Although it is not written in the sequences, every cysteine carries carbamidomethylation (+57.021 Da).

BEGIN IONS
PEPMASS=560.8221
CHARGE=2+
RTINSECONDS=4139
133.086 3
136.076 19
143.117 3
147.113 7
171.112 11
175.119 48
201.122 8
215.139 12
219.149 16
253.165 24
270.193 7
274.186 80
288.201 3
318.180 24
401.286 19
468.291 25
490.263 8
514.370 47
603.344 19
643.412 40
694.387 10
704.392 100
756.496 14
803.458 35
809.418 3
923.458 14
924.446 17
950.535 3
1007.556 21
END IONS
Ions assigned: y6 (704.392), y2 (274.186), y1 (175.119), y7 (803.458), b3 (318.180), y9 (1007.556), y5 (603.344), int TI (215.139), b2 (171.112), int VT (201.122), y4 (490.263), y8 (950.535), a2 (143.117)
Interpretation: IGFVTITDVR
P(correct): 0.99
Runners-up: none in contention
Mods: none | Formula: C51H85N13O15 | Calculated monoisotopic mass: 1119.6288 Da | Cleavages seen: 8 of 9 | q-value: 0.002 | Observed mass: 1119.630 Da

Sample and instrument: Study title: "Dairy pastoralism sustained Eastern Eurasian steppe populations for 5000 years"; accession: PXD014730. Ancient dental calculus from individuals at archaeological sites in the Eastern Eurasian steppe was analysed by shotgun proteomics to detect dietary milk proteins. The aim was to date the onset of ruminant and horse dairying across about 5000 years. Recorded for this sample: organism: Homo sapiens (ancient); material: dental calculus; extract: demineralized, SP3 protein extraction. Proteolysis: trypsin. Acquisition instrument: Q Exactive.